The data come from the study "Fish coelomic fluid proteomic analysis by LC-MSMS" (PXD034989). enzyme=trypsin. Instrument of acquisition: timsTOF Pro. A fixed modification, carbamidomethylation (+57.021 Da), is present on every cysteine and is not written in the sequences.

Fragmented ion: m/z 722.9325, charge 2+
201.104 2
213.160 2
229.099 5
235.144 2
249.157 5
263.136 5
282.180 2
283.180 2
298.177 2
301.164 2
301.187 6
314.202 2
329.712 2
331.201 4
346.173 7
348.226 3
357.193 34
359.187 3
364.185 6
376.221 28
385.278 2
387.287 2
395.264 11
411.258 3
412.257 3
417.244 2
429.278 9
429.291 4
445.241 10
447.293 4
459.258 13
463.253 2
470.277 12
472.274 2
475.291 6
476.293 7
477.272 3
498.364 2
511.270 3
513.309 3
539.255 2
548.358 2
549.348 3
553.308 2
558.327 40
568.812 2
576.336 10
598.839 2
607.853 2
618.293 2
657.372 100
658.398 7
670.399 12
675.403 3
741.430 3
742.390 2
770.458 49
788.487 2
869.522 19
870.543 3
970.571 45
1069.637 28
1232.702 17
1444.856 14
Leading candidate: VLYVTVIPMKPGK
Confidence in the match: near certain, 99%
Mods: none
Intensity explained: 79%
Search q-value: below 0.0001
Neutral mass: 1443.850 Da
Residues the ladder does not order: V1-L2, P8-M9, P11-K13
Fragment ions:
y6 657.372
y7 770.458
y9 970.571
b5-H2O 558.327
PMK internal 357.193
b3 376.221
y10 1069.637
y8 869.522
y11 1232.702
precursor 1444.856
IPMK internal 470.277
b5 576.336
y4 429.278
YVT-H2O internal 346.173
y3 301.187
YVT internal 364.185
b4 475.291
PM internal 229.099
YV internal 263.136
a4 447.293
y9-NH3²⁺ 477.272
y4-NH3 412.257
PMKPG internal 511.270
b6 675.403
a3 348.226
TVIP internal 411.258
YVTV internal 463.253
YV-CO internal 235.144
PM-CO internal 201.104
b2 213.160
y11-H2O²⁺ 607.853
b7 788.487